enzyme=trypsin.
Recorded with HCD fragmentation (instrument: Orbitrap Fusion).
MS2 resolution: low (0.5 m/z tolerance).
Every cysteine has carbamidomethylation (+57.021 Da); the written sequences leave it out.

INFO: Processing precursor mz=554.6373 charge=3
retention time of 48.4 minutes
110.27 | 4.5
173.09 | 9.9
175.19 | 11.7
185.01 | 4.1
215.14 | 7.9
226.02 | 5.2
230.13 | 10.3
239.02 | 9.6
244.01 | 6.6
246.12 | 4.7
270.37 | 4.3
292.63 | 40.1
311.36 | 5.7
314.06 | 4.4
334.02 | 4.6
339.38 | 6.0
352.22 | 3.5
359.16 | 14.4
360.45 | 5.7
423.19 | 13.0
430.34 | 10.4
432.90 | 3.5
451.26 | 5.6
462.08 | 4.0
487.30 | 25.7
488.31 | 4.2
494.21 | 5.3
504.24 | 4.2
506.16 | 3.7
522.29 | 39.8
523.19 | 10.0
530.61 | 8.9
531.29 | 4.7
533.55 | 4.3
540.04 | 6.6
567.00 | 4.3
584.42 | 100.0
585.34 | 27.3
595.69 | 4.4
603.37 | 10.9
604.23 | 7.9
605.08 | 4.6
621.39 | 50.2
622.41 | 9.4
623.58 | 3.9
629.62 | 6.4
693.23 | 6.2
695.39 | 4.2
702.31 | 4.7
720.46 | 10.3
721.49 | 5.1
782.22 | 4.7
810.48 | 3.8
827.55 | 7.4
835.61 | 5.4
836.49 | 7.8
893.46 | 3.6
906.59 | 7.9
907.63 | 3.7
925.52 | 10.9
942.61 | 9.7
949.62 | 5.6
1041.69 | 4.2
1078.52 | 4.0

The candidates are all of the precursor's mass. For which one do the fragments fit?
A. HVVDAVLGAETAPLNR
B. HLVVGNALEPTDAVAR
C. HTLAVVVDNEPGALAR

The answer is C, HTLAVVVDNEPGALAR. Number of matched b and y ions: 7 for A, 6 for B and 23 for C.

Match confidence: 0.99
Peak identities: 175.19 y1, 239.02 b2, 246.12 y2, 292.63 y6++, 352.22 b3, 359.16 y3, 423.19 b4, 430.34 y4, 487.30 y5, 488.31 y5 13C, 504.24 b5-H2O, 522.29 b5, 523.19 b5 13C, 540.04 b10++, 584.42 y6, 585.34 y6 13C, 603.37 b6-H2O, 621.39 b6, 622.41 b6 13C, 695.39 y7-H2O, 720.46 b7, 721.49 b7 13C, 827.55 y8, 835.61 b8, 925.52 y9-NH3, 942.61 y9, 949.62 b9, 1041.69 y10, 1078.52 b10